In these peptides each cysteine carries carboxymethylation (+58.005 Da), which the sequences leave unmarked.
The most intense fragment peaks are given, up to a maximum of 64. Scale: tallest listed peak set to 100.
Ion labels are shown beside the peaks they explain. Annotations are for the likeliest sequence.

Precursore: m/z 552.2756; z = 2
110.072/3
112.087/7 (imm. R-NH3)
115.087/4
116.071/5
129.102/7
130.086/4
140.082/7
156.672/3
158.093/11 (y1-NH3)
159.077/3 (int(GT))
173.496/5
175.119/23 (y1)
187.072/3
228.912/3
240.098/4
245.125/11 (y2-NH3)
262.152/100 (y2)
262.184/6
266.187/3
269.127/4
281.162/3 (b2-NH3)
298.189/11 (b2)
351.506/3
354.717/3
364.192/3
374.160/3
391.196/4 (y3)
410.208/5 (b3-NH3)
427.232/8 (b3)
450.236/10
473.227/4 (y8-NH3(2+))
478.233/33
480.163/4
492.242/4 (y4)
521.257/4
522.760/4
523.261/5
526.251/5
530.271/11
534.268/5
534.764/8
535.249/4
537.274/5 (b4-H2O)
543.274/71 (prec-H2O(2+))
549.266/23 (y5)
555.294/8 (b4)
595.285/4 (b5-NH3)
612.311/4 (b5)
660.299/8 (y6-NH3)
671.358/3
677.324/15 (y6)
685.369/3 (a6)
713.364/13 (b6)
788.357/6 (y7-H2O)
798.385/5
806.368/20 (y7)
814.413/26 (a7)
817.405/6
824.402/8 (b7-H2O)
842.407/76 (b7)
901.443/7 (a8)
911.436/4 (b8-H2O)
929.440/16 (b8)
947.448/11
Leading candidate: [Formyl]-LREQGTESR - probable, 90%
PTMs: formylation on the N-terminus
Intensity explained: 73%
Bonds covered: 7 of 8
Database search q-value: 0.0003
Observed mass: 1102.537 Da
Residues the ladder does not order: L1-R2

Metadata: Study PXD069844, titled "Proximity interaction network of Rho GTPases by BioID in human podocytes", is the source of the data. Source organism: Homo sapiens. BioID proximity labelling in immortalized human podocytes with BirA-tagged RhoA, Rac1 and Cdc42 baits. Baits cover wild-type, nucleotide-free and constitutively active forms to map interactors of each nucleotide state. Proteins were cut into peptides with trypsin. MS used: Orbitrap Fusion.